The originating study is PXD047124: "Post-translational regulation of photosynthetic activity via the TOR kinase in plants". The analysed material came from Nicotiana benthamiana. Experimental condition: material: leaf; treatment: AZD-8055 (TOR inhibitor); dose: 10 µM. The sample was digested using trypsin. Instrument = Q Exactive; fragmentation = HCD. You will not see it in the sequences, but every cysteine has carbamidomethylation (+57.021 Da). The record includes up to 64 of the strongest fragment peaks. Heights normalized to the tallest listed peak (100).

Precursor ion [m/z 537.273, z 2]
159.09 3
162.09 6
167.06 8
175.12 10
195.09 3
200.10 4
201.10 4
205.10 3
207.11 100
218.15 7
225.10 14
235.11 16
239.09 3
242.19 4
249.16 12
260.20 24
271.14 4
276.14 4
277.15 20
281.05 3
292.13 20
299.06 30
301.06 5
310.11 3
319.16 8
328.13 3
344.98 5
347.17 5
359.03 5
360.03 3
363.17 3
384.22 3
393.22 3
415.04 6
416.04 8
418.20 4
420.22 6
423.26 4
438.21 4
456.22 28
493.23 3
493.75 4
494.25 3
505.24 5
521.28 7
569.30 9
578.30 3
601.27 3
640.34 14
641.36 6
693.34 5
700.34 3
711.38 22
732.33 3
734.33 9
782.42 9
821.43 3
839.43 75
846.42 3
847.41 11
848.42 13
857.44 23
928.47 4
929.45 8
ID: SFGAAAIHGDK (99%)
Modified residues: none; Molecular formula: C47H72N14O15; Monoisotopic mass: 1072.5302 Da; Explained intensity: 53%; Bond coverage: 8 of 10; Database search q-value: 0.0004; Measured neutral mass: 1072.531 Da; Residues whose order the peaks leave open: G9-K11
Ion assignments:
159.09 3 unassigned
162.09 6 unassigned
167.06 8 unassigned
175.12 10 unassigned
195.09 3 int HG
200.10 4 int GAA
201.10 4 unassigned
205.10 3 int FG
207.11 100 a2
218.15 7 unassigned
225.10 14 unassigned
235.11 16 b2
239.09 3 unassigned
242.19 4 unassigned
249.16 12 unassigned
260.20 24 unassigned
271.14 4 int GAAA
276.14 4 int FGA
277.15 20 unassigned
281.05 3 unassigned
292.13 20 b3
299.06 30 unassigned
301.06 5 unassigned
310.11 3 int HGD
319.16 8 y3
328.13 3 unassigned
344.98 5 unassigned
347.17 5 unassigned
359.03 5 unassigned
360.03 3 unassigned
363.17 3 b4
384.22 3 unassigned
393.22 3 int AAIH
415.04 6 unassigned
416.04 8 unassigned
418.20 4 unassigned
420.22 6 y9 2+
423.26 4 unassigned
438.21 4 y4-H2O
456.22 28 y4
493.23 3 unassigned
493.75 4 y10 2+
494.25 3 unassigned
505.24 5 b6
521.28 7 unassigned
569.30 9 y5
578.30 3 unassigned
601.27 3 unassigned
640.34 14 y6
641.36 6 unassigned
693.34 5 unassigned
700.34 3 unassigned
711.38 22 y7
732.33 3 unassigned
734.33 9 unassigned
782.42 9 y8
821.43 3 y9-H2O
839.43 75 y9
846.42 3 unassigned
847.41 11 unassigned
848.42 13 unassigned
857.44 23 unassigned
928.47 4 unassigned
929.45 8 unassigned